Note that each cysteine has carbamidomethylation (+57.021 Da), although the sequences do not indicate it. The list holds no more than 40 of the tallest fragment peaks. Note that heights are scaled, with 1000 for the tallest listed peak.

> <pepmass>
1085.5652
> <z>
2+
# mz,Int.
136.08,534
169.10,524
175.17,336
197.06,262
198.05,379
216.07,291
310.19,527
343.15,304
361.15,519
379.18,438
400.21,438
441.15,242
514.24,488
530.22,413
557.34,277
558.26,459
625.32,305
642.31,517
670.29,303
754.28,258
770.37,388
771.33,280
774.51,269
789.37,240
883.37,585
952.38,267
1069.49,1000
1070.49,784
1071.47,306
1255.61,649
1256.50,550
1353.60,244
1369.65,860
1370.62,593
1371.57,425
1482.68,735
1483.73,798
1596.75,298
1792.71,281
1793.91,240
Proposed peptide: QSYPVLLNWWLQQNPQR (confident, 99%)
Elemental formula: C101H148N28O26; Calculated mass: 2169.1120 Da; Precursor error: +1.8 ppm; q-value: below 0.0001; Protein: Glycosyl hydrolase-like 10 domain-containing protein (Tery_2822, Q110S6); Organism: Trichodesmium erythraeum; Measured neutral mass: 2169.116 Da; Order not shown by the fragments: Q1-S2, P4-L6, P15-Q16
What each peak is:
175.17 → y1
400.21 → y3
514.24 → y4
642.31 → y5
770.37 → y6
883.37 → y7
1069.49 → y8
1255.61 → y9
1369.65 → y10
1482.68 → y11
216.07 → b2
379.18 → b3
625.32 → y5-NH3
198.05 → b2-H2O
361.15 → b3-H2O
557.34 → b5-H2O
558.26 → b5-NH3
670.29 → b6-H2O
136.08 → immonium Y
1070.49 → y8 iso1
1256.50 → y9 iso1
1370.62 → y10 iso1
1483.73 → y11 iso1

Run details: The sample was prepared from Trichodesmium erythraeum IMS101. Conditions of this sample: strain: IMS101. The peptides result from digestion with trypsin. Instrument | Orbitrap Fusion. MS2 resolution: low (0.5 m/z tolerance).